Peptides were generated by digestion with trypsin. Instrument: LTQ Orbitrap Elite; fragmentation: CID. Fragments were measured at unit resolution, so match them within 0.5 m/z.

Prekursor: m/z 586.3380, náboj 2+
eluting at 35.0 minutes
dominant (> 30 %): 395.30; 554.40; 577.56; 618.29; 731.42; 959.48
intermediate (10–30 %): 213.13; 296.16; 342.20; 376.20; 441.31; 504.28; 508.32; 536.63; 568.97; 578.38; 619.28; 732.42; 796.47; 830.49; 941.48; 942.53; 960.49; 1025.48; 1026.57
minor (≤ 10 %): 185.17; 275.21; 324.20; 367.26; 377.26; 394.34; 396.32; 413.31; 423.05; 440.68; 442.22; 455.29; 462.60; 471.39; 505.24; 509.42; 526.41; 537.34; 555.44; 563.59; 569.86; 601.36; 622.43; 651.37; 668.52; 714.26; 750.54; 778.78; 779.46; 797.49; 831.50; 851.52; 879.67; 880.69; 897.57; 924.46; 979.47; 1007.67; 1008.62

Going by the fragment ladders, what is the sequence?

Taking the precursor at m/z 586.3380 with its charge of 2+, we get a neutral mass of 1170.661 Da.

y series read C-terminus first; origin at water plus a proton (19.018):
y2 275.21: +256.19 = tentatively K/Q + K/Q
y3 376.20: +100.99 = T
y4 504.28: +128.08 = K/Q
y5 618.29: +114.01 = N
y6 731.42: +113.13 = L/I
y7 830.49: +99.07 = V
y8 959.48: +128.99 = tentatively E
What remains between the final y ion and the whole peptide (MH+)? 212.19 = maybe D + P, or L/I + V; order not shown

With a proton (1.007) as the starting point, the b ladder from the N-terminus reads:
b2 213.13: +212.12 = maybe D + P, or L/I + V; order not shown
b3 342.20: +129.07 = tentatively E
b4 441.31: +99.11 = V
b5 554.40: +113.09 = L/I
b6 668.52: +114.12 = N
b7 796.47: +127.95 = K/Q
b8 897.57: +101.10 = T
b9 1025.48: +127.91 = K/Q
MH+ - H2O - last b ion: 128.18 = K/Q

Sequence with mass gaps: [gap 212.12][gap 129.07]VLN(K/Q)T(K/Q)(K/Q). Each L may be isoleucine.

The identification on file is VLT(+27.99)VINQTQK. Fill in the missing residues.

212.12 Da is VL, whose residues add up to 212.152.
129.07 Da is T(+27.99), whose residues add up to 129.043.
Calculated mass 1170.661 Da; observed 1170.661 Da.

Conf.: fairly high, 90%
Marked peaks: 577.56 precursor-18(2+) | 731.42 y6 | 618.29 y5 | 959.48 y8 | 554.40 b5 | 376.20 y3 | 732.42 y6 13C | 960.49 y8 13C | 941.48 y8-18 | 1025.48 b9 | 213.13 b2 | 830.49 y7 | 619.28 y5 13C | 796.47 b7 | 504.28 y4 | 441.31 b4 | 342.20 b3 | 1026.57 b9 13C | 555.44 b5 13C | 185.17 a2 | 526.41 a5 | 601.36 y5-17 | 897.57 b8 | 1007.67 b9-18 | 651.37 b6-17 | 275.21 y2 | 797.49 b7 13C | 831.50 y7 13C | 505.24 y4 13C | 779.46 b7-17 | 442.22 b4 13C | 413.31 a4 | 324.20 b3-18 | 377.26 y3 13C | 668.52 b6